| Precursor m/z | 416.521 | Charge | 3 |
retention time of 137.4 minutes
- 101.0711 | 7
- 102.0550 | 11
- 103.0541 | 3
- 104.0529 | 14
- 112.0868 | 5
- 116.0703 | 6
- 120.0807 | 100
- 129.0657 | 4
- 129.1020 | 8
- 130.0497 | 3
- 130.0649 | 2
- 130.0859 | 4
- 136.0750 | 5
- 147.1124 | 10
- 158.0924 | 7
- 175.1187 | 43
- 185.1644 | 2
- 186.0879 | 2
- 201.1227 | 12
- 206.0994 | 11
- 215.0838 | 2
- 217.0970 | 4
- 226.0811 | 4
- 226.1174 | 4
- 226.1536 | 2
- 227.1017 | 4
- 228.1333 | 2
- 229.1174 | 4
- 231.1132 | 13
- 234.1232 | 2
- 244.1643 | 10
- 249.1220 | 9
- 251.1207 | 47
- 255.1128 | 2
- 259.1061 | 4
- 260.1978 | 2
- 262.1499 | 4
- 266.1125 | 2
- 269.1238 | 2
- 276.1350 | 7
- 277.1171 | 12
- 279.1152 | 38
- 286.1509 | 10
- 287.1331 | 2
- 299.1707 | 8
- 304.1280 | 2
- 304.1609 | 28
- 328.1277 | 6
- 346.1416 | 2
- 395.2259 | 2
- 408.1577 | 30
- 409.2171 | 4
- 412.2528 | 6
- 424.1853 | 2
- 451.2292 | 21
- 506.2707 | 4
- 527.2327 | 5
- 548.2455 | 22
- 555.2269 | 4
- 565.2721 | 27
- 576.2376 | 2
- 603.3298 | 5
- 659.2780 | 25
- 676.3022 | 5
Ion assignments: y1 +R = 175.1187; y2 +E = 304.1609; y3 +F = 451.2292; y3++ = 226.1174; y4 +N = 565.2721; b2 +MF = 279.1152; b3 +E = 408.1577; b4 +F = 555.2269; y1-NH3 = 158.0924; y2-H2O = 286.1509; y2-NH3 = 287.1331; y4-NH3 = 548.2455; y5-NH3 = 676.3022; a2 = 251.1207; a4 = 527.2327; FE-CO internal = 249.1220; FE-H2O internal = 259.1061; FQ internal = 276.1350; FE internal = 277.1171; FEF internal = 424.1853; Imm-Q = 101.0711; Imm-E = 102.0550; Imm-M = 104.0529; Imm-R-NH3 = 112.0868; Imm-F = 120.0807
Proposed peptides:
1. MFEFQNFER: 0.99
Molecular formula: C57H78N14O16S
Monoisotopic mass: 1246.5441 Da
Intensity explained: 70%
Protein: Mitofusin-2 (MFN2, O95140)
Protein positions: 335-343
Taxon: Homo sapiens

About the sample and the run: The sample was prepared from Homo sapiens. Protease for the digest: trypsin. These are HCD spectra.